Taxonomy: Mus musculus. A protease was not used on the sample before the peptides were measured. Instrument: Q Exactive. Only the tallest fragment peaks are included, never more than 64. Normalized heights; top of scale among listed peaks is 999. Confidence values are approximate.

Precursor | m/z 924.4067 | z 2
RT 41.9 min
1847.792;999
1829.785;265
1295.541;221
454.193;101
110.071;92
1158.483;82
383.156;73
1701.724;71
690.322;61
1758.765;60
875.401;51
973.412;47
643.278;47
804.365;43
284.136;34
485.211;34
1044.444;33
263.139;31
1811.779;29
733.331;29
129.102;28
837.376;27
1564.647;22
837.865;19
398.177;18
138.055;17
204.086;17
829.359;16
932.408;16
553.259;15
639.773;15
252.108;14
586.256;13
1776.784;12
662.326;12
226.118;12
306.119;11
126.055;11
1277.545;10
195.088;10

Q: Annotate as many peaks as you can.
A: 284.136 [y3] | 398.177 [y5] | 485.211 [y6] | 586.256 [y7] | 643.278 [y8] | 829.359 [y9] | 973.412 [y11] | 1044.444 [y12] | 1158.483 [y13] | 1295.541 [y14] | 733.331 [y16^2+] | 383.156 [b4] | 454.193 [b5] | 553.259 [b6] | 690.322 [b7] | 804.365 [b8] | 875.401 [b9] | 932.408 [b10] | 1564.647 [b17] | 1701.724 [b18] | 1758.765 [b19] | 1277.545 [y14-H2O] | 639.773 [y14-NH3^2+] | 662.326 [a7] | 1847.792 [p] | 195.088 [internal GH] | 252.108 [internal HN] | 110.071 [immonium H]

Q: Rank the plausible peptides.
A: [-17.0265]-QGVDAVHNAGSWGTSGGHGA (very high, 99%)

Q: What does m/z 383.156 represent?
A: m/z 383.156 is b4: the first 4 residues (QGVD), charge 1+.

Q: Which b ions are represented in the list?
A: b4, b5, b6, b7, b8, b9, b10, b17, b18 and b19.

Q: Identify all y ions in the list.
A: y3, y5, y6, y7, y8, y9, y11, y12, y13, y14 and y16.

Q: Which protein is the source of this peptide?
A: Dermokine (Dmkn, Q6P253), residues 115 to 134.